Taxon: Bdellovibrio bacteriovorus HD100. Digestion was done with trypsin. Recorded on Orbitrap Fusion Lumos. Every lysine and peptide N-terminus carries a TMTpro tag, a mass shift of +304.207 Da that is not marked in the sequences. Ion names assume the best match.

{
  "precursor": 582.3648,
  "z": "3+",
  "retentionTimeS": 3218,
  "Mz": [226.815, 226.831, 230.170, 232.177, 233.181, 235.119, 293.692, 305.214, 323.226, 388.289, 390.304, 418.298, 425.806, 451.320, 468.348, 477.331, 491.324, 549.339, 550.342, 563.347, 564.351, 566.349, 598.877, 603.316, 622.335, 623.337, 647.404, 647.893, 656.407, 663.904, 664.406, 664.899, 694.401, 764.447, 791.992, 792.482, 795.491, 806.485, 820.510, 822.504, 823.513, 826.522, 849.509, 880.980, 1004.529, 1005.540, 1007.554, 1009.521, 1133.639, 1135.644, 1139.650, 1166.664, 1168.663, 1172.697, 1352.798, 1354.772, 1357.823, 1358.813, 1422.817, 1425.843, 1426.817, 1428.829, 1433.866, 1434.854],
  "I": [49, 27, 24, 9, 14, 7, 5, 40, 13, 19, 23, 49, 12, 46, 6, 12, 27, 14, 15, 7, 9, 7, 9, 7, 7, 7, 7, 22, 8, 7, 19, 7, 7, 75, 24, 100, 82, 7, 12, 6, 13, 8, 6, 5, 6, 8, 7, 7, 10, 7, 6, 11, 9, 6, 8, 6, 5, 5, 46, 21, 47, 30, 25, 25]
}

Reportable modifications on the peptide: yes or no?
No, none to report.

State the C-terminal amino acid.
Lysine, symbol K.

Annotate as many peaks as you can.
[(451.32, "y1 +K"), (566.35, "y2 +D"), (764.45, "y4 +PT"), (598.88, "y5++ +K"), (418.30, "b1 +I"), (549.34, "b2 +M"), (491.32, "b3++ +K"), (647.89, "b6++ +PTD"), (390.30, "a1"), (305.21, "whole tag")]

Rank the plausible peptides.
IMKPTDK
Probability correct: 0.95

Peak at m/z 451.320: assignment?
The peak at m/z 451.320 comes from y1, that is, the last residue (K), charge 1+.

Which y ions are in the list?
y1, y2, y4 and y5.

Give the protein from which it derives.
Transglycosylase SLT domain-containing protein (Bd1220, Q6MNM6), residues 113 to 119.